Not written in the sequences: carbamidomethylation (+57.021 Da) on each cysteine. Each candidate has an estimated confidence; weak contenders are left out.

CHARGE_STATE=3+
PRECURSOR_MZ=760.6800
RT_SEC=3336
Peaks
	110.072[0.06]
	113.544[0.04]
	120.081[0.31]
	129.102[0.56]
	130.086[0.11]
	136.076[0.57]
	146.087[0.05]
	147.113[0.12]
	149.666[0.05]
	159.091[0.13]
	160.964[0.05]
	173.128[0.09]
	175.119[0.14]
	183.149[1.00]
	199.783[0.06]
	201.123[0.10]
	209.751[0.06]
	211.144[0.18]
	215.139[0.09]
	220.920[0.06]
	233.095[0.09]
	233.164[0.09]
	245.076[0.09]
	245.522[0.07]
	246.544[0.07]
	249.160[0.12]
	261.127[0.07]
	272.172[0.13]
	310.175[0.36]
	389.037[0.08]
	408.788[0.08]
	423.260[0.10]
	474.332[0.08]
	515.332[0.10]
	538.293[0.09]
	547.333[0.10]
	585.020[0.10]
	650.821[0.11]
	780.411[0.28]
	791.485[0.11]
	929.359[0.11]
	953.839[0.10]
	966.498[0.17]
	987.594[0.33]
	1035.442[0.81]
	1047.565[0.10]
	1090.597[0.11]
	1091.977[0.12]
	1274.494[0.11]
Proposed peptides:
1) PIDDEEQDDEKWLEDIYK - 90%
Modified residues: none
Elemental formula: C100H146N22O39
Theoretical neutral mass: 2279.0118 Da
Mass error: +2.8 ppm
Explained intensity: 58%
Backbone bonds with an ion: 8 of 17
From protein: Uronyl 2-sulfotransferase (UST, Q9Y2C2)
Precursor neutral mass: 2279.018 Da
Assigned peaks: 129.102 y1-H2O | 130.086 y1-NH3 | 136.076 Y immonium | 147.113 y1 | 159.091 W immonium | 183.149 a2 | 211.144 b2 | 245.076 int. DE | 310.175 y2 | 423.260 y3 | 538.293 y4 | 780.411 y6 | 966.498 y7 | 1035.442 y16++ | 1091.977 y17++

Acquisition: Biological source: Homo sapiens. For these spectra the fragmentation method was HCD.